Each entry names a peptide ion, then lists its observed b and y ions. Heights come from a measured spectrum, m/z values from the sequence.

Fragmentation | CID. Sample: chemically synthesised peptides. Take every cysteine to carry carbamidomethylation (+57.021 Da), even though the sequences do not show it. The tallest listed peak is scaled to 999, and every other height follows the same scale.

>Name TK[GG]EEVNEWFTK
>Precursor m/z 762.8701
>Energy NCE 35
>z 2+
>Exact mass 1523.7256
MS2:
  248.160: 50 [y2]
  344.193: 230 [b2]
  395.229: 190 [y3]
  462.235: 10 [y7^2]
  473.235: 200 [b3]
  565.759: 20 [b8^2]
  581.308: 330 [y4]
  591.277: 20 [y9^2]
  602.278: 90 [b4]
  639.293: 10 [b9^2]
  689.817: 20 [b10^2]
  701.346: 220 [b5]
  710.351: 160 [y5]
  712.346: 160 [y10^2]
  815.389: 40 [b6]
  824.394: 440 [y6]
  923.462: 280 [y7]
  944.432: 150 [b7]
  1052.505: 400 [y8]
  1130.511: 140 [b8]
  1181.547: 999 [y9]
  1277.580: 120 [b9]
  1378.627: 80 [b10]

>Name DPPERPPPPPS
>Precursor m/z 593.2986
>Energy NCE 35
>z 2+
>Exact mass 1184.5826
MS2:
  203.103: 50 [y2]
  213.087: 30 [b2]
  300.155: 160 [y3]
  310.140: 20 [b3]
  346.672: 20 [b6^2]
  374.211: 40 [y7^2]
  395.198: 80 [b7^2]
  397.208: 300 [y4]
  438.732: 50 [y8^2]
  439.182: 60 [b4]
  443.725: 240 [b8^2]
  487.259: 270 [y9^2]
  492.251: 380 [b9^2]
  494.261: 100 [y5]
  535.785: 509 [y10^2]
  540.777: 999 [b10^2]
  692.336: 40 [b6]
  747.415: 60 [y7]
  789.389: 70 [b7]
  876.457: 30 [y8]
  886.442: 110 [b8]
  973.510: 220 [y9]
  983.495: 20 [b9]
  1080.547: 20 [b10]

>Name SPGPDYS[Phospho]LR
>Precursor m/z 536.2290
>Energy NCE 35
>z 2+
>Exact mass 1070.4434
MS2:
  175.119: 140 [y1]
  185.092: 180 [b2]
  242.114: 350 [b3]
  288.203: 390 [y2]
  309.636: 30 [y4^2]
  339.166: 30 [b4]
  367.149: 160 [y5^2]
  415.676: 110 [y6^2]
  444.187: 999 [y7^2]
  454.193: 190 [b5]
  455.201: 140 [y3]
  492.713: 320 [y8^2]
  617.257: 70 [b6]
  618.265: 130 [y4]
  733.292: 140 [y5]
  784.255: 20 [b7]
  830.344: 290 [y6]
  887.366: 350 [y7]
  897.339: 30 [b8]

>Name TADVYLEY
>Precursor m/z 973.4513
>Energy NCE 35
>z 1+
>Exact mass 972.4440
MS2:
  288.119: 10 [b3]
  311.124: 10 [y2]
  387.187: 30 [b4]
  550.251: 190 [b5]
  587.271: 110 [y4]
  663.335: 410 [b6]
  686.340: 20 [y5]
  792.377: 999 [b7]
  801.367: 20 [y6]